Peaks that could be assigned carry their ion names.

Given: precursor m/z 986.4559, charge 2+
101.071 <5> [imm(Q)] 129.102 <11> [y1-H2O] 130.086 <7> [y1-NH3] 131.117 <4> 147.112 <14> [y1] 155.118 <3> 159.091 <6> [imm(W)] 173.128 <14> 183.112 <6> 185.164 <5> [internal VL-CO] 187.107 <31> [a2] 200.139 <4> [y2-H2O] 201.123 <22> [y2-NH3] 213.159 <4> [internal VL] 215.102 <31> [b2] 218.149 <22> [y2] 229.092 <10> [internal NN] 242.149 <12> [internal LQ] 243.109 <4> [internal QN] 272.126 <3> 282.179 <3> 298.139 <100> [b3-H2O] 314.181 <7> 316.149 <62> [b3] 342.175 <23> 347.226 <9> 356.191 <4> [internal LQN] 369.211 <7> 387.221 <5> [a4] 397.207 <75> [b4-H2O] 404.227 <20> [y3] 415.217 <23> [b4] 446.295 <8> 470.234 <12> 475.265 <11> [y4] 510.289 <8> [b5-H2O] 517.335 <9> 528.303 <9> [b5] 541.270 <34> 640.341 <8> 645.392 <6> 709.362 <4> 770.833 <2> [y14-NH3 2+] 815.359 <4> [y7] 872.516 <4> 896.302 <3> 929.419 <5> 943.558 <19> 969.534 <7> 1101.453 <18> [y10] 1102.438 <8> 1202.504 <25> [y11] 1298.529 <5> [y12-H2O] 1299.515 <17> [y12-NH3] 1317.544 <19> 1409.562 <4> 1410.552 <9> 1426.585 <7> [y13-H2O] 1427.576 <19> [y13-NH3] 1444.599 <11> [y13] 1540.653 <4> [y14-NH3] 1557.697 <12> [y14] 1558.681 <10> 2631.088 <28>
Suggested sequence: DVTVLQNTDGNNN(-nh3)EAWAK
Match probability: 0.30
Also possible: DVTVLQNTDGNN(-nh3)NEAWAK [0.30]; DVTVLQNTDGN(-nh3)NNEAWAK [0.10]
Same sequence; the site is what is uncertain.

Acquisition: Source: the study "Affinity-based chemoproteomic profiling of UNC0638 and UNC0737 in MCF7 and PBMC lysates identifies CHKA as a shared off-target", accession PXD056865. Species: Homo sapiens. Recorded for this sample: strain: peripheral blood mononuclear cells; material: whole cell lysate; extract: affinity pull-down on immobilised UNC0965 (biotinylated UNC0638). Proteins were digested with trypsin. Recorded on Q Exactive. Where isotope peaks gave a fragment's charge, it was converted to its singly charged m/z.